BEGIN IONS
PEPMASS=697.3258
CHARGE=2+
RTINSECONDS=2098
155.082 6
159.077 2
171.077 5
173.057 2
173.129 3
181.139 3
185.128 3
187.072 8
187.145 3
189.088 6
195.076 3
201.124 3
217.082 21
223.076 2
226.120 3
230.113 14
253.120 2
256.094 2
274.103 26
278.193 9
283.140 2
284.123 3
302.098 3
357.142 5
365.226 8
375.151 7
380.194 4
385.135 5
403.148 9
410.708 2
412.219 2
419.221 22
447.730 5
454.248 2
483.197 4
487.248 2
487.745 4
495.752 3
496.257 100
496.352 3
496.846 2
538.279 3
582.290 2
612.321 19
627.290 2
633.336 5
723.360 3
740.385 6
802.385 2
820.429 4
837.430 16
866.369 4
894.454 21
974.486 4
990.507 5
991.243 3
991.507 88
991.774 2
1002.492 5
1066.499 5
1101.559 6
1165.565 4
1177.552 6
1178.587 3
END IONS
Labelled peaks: 185.13 is y1, 612.32 is y5, 740.39 is y6, 837.43 is y7, 419.22 is y7(2+), 894.45 is y8, 447.73 is y8(2+), 991.51 is y9, 496.26 is y9(2+), 1177.55 is y11, 217.08 is b2, 274.10 is b3, 403.15 is b4, 538.28 is y4-17, 723.36 is y6-17, 410.71 is y7-17(2+), 974.49 is y9-17, 487.25 is y9-18(2+), 487.75 is y9-17(2+), 256.09 is b3-18, 385.14 is b4-18, 189.09 is a2, 155.08 is int(PG), 159.08 is int(GE-28), 173.06 is int(DG), 187.07 is int(GE), 226.12 is int(PQ), 283.14 is int(GPQ), 380.19 is int(PGPQ)
Leading candidate: TDGEPGPQGWSPR(+10) - 99%
Modifications: a heavy SILAC label on R13
Elemental formula: C53[13C]6H86N14[15N]4O21
Calculated mass: 1392.6298 Da
Precursor mass error: +5.2 ppm
Backbone bonds with an ion: 8 of 12
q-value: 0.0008
From protein: dCTP pyrophosphatase 1 (DCTPP1, Q9H773)
Taxon: Homo sapiens
Observed mass: 1392.637 Da
Residues the ladder does not order: T1-D2, G9-P12

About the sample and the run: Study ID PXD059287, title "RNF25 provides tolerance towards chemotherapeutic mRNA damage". Sample organism: Homo sapiens. enzyme=trypsin. Instrument used: Q Exactive Plus. Fragmentation used: HCD.